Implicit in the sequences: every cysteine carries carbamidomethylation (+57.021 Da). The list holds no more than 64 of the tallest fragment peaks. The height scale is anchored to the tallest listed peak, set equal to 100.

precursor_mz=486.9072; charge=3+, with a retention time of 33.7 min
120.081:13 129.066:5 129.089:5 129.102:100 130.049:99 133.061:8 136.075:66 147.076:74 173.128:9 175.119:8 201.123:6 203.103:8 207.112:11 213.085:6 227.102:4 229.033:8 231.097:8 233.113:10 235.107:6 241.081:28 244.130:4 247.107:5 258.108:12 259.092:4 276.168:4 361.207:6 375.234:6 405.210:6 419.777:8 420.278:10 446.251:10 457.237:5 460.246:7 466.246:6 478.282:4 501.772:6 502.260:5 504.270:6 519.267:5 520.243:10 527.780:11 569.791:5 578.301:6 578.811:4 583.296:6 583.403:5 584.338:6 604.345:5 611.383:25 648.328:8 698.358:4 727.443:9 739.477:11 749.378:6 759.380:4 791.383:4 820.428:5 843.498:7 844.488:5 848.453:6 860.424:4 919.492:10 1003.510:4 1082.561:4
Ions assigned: y1 = 147.08, b2 = 276.17, b3 = 405.21, b4 = 520.24, b5 = 648.33, b6 = 749.38, b7 = 848.45, b8 = 919.49, b8^2 = 460.25, b9 = 1082.56, y1-H2O = 129.07, y1-NH3 = 130.05, y2-H2O = 258.11, y2-NH3 = 259.09, b10-H2O^2 = 583.30, TV-CO internal = 173.13, TV internal = 201.12, TE-CO internal = 203.10, AY-CO internal = 207.11, TE-H2O internal = 213.09, TE internal = 231.10, AY internal = 235.11, DK internal = 244.13, Imm-F = 120.08, Imm-Y = 136.08
Top candidate: KFEDKTVAYTEQ, 0.99
Mass error: -2.8 ppm
Matched intensity: 51%
Bonds covered: 9 of 11
Source protein: Protein disulfide-isomerase A3 (PDIA3, P30101)
Position in protein: 214-225
Species: Homo sapiens
Observed mass: 1457.700 Da
Residues whose order the peaks leave open: K1-F2, T10-E11

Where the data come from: The sample was taken from Homo sapiens. 1% sarkosyl extraction of frontal cortex, 100,000g pellet, trypsin or Lys-N digestion, stable isotope labelled standards, label-free LC-MS/MS on Orbitrap. Proteolysis was carried out with Lys-N. Note that the data were acquired on Orbitrap Eclipse with HCD fragmentation.